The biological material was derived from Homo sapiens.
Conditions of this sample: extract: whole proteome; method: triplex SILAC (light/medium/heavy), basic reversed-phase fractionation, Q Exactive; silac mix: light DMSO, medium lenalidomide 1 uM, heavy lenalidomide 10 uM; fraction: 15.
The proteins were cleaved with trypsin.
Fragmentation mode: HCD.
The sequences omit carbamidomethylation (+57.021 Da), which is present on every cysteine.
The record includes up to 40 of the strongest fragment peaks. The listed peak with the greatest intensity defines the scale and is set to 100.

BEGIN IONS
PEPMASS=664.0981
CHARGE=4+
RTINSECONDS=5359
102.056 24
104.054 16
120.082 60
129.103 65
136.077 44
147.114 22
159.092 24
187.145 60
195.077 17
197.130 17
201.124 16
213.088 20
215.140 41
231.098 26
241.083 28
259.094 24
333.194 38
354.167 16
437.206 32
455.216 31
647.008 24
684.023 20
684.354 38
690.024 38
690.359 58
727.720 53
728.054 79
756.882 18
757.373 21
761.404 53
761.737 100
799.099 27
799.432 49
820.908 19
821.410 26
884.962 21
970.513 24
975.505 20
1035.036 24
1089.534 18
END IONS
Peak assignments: y1 at 147.114 | y2 at 333.194 | y7 at 975.505 | y8 at 1089.534 | y11²⁺ at 756.882 | y12²⁺ at 820.908 | y13²⁺ at 884.962 | y15³⁺ at 647.008 | y16³⁺ at 690.024 | y17³⁺ at 727.720 | y18³⁺ at 761.404 | y19³⁺ at 799.099 | b2 at 259.094 | y1-H2O at 129.103 | b2-H2O at 241.083 | b3-H2O at 354.167 | b4-H2O at 455.216 | a1 at 102.056 | a2 at 231.098 | internal LT-CO at 187.145 | internal LT-H2O at 197.130 | internal LT at 215.140 | Imm-F at 120.082 | Imm-Y at 136.077 | Imm-W at 159.092 | y16³⁺ M+1 at 690.359 | y17³⁺ M+1 at 728.054 | y18³⁺ M+1 at 761.737 | y19³⁺ M+1 at 799.432 | y12²⁺ M+1 at 821.410
Likeliest peptide: EELTLEGIKQFYINVEREEWK
Chance of being right: 99%
Elemental formula: C121H185N29O38
Explained intensity: 83%
Bond coverage: 12 of 20
Source protein: Eukaryotic initiation factor 4A-II (EIF4A2, Q14240)
Observed mass: 2652.363 Da